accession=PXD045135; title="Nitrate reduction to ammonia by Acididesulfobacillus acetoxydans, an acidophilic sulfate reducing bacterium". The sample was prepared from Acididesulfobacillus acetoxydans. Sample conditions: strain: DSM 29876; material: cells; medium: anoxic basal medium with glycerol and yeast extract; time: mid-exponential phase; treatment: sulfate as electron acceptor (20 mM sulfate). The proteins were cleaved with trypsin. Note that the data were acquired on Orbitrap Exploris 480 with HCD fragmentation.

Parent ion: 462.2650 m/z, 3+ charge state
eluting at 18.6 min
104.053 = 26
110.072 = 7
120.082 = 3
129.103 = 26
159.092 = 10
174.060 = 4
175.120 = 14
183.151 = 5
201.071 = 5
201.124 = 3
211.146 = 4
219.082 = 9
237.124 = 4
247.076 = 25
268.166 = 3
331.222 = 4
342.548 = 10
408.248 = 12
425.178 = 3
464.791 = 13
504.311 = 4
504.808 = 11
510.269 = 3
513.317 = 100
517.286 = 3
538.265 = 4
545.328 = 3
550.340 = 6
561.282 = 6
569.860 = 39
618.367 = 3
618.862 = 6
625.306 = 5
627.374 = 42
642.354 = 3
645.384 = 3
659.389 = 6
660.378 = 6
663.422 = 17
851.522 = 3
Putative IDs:
1. MDLPLGIKGERR - near certain
Chemical formula: C59H105N19O17S; Calculated monoisotopic mass: 1383.7657 Da; Intensity explained: 72%; Residues the ladder does not order: G6-I7, G9-E10
Peak annotations:
mz,ion
104.053,imm M
175.120,y(1)
183.151,LP-CO internal
211.146,LP internal
219.082,a(2)
247.076,b(2)
268.166,PLG internal
331.222,y(2)
342.548,y(9)^3+
408.248,y(7)^2+
464.791,y(8)^2+
504.311,y(9)-H2O^2+
504.808,y(9)-NH3^2+
513.317,y(9)^2+
517.286,y(4)
569.860,y(10)^2+
618.367,y(11)-H2O^2+
618.862,y(11)-NH3^2+
627.374,y(11)^2+
645.384,y(5)